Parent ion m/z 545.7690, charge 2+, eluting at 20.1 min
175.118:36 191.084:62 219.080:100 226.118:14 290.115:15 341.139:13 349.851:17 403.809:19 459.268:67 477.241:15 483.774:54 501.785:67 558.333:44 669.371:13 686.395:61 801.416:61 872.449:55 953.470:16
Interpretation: M[Oxidation]AADQVANVR - 0.99
Chemical formula: C43H75N15O16S
Calculated mass: 1089.5237 Da
Matched intensity: 72%
Bond coverage: 6 of 9
Neutral mass: 1089.523 Da
Ions assigned:
175.118 36 y1
191.084 62 a2
219.080 100 b2
226.118 14 b3-CH4SO
290.115 15 b3
341.139 13 unknown
349.851 17 unknown
403.809 19 unknown
459.268 67 y4
477.241 15 unknown
483.774 54 unknown
501.785 67 unknown
558.333 44 y5
669.371 13 y6-NH3
686.395 61 y6
801.416 61 y7
872.449 55 y8
953.470 16 unknown

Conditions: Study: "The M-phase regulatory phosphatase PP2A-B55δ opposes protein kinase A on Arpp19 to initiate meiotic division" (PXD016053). The sample material stems from Xenopus laevis. The study asks which phosphatase dephosphorylates Arpp19 at serine 109 to release Xenopus oocytes from prophase arrest in response to progesterone, and identifies PP2A-B55δ. Proteomic analysis by LC-MS/MS was used in support of this work. The enzyme used for digestion was trypsin. Instrument | Q Exactive Plus.